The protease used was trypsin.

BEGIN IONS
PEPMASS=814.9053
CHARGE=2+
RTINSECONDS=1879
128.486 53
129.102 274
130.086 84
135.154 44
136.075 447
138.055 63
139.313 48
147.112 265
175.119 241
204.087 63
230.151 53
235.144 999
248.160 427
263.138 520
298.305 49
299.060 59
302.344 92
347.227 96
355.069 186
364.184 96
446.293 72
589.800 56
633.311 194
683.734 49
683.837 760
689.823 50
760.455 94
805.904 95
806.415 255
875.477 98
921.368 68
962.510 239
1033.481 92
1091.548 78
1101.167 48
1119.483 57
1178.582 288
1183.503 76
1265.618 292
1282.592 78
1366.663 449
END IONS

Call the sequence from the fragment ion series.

In neutral form, the 2+ precursor at m/z 814.9053 has a mass of 1627.796 Da.

Here is the y series, read from the C-terminus and starting from water plus a proton (19.018):
y1 147.112: +128.094 = K
y2 248.160: +101.048 = T
y3 347.227: +99.067 = V
y4 446.293: +99.066 = V
y ion 760.455: +314.162 = tentatively K + W, order unknown
y ion 875.477: +115.022 = D
y ion 962.510: +87.033 = S
y ion 1091.548: +129.038 = E
y ion 1178.582: +87.034 = S
y ion 1265.618: +87.036 = S
y ion 1366.663: +101.045 = T
From the final y ion to the full peptide (MH+): 262.14 = tentatively V + Y, order unknown

b ladder (N-terminus first), start = proton (1.007):
b2 263.138: +262.131 = tentatively V + Y, order unknown
b3 364.184: +101.046 = T
b ion 1183.503: +819.319 = an unread stretch

Result: [gap 262.131]TSSESD[gap 314.162]VVTK, incomplete where a mass is shown.

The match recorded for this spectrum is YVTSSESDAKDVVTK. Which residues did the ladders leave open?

262.131: YV, 262.132 by calculation
314.162: AKD, 314.159 by calculation
The peptide's calculated mass is 1627.794 Da.

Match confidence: almost certain, 99%
Ions assigned: y1-H2O at 129.102; y1-NH3 at 130.086; Y immonium at 136.075; y1 at 147.112; y2-H2O at 230.151; a2 at 235.144; y2 at 248.160; b2 at 263.138; y3 at 347.227; b3 at 364.184; y4 at 446.293; y11^2 at 589.800; y12^2 at 633.311; y13^2 at 683.837; y7 at 760.455; prec-H2O^2 at 805.904; y8 at 875.477; y9 at 962.510; y10 at 1091.548; y11 at 1178.582; b11 at 1183.503; y12 at 1265.618; y13 at 1366.663